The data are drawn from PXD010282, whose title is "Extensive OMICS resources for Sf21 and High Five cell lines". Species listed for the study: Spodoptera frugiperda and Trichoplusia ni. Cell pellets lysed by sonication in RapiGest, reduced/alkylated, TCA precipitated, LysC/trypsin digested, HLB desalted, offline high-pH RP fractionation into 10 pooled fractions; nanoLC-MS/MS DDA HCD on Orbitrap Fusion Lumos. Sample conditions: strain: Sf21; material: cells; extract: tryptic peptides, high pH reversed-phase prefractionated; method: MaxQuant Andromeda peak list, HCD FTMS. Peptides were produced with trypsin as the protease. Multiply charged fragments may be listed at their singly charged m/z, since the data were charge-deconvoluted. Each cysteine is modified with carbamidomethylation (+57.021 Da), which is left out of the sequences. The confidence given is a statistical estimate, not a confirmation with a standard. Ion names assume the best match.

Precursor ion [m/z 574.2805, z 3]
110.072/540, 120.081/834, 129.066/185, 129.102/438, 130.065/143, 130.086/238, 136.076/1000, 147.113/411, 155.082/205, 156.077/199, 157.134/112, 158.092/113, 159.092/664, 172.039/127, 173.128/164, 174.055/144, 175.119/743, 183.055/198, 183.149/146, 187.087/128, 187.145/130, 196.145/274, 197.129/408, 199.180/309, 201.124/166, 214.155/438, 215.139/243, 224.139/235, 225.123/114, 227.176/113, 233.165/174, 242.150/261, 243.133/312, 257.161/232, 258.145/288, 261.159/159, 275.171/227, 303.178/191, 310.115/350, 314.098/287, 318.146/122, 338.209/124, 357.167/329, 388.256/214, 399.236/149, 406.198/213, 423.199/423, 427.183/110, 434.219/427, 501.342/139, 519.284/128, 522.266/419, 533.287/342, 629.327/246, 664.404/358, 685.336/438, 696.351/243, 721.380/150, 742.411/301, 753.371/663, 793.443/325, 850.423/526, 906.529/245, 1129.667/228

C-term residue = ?
That is arginine (R).

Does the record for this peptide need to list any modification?
No, there is none to report.

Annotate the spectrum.
ion	m/z
y1 +R	175.119
y3 +GA	303.178
y4 +M	434.219
y5 +V	533.287
y6 +Y	696.351
y7 +G	753.371
y8 +P	850.423
b3 +DGH	310.115
b4 +L	423.199
b5 +V	522.266
b6 +Y	685.336
y1-17	158.092
internal PGY	318.146
imm H	110.072
imm Y	136.076
imm W	159.092

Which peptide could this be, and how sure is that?
DGHLVYWPGYVMGAR, probability 99%

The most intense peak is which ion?
m/z 136.076 is assigned as imm Y, that is, the immonium ion of tyrosine.